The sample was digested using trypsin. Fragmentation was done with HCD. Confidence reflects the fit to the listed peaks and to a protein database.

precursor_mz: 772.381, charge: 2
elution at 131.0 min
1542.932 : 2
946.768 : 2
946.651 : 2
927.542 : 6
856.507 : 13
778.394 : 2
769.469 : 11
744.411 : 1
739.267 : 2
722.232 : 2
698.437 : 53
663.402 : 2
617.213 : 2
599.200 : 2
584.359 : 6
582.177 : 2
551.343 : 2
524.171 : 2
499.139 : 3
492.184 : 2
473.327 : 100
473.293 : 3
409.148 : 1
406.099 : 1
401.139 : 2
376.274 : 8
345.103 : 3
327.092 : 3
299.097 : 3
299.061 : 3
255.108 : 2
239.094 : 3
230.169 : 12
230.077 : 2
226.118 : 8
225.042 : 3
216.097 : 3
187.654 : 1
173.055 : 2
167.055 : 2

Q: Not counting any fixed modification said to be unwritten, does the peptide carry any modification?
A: Yes, record a TMT 6/10/11-plex tag on K14.

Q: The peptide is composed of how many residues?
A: The peptide is 14 residues long.

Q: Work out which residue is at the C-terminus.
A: K (lysine).

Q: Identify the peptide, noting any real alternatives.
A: DGGDGNTASAPQPK(+229.16) [very high]

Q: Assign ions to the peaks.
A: y(2) 473.33, y(4) 698.44, y(6) 856.51, intact tag 230.17, y(5) 769.47, int(PQ) 226.12, y(1) 376.27, y(7) 927.54, y(3)-NH3 584.36, b(4)-H2O 327.09, b(4) 345.10, b(6)-NH3 499.14, int(NT) 216.10, b(3) 230.08, b(7) 617.21, b(2) 173.06, b(7)-H2O 599.20

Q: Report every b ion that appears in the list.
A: b2, b3, b4 and b7.

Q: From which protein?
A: Fungal lipase-type domain-containing protein (CHLRE_09g390615v5, A0A2K3DE56), residues 11 to 24.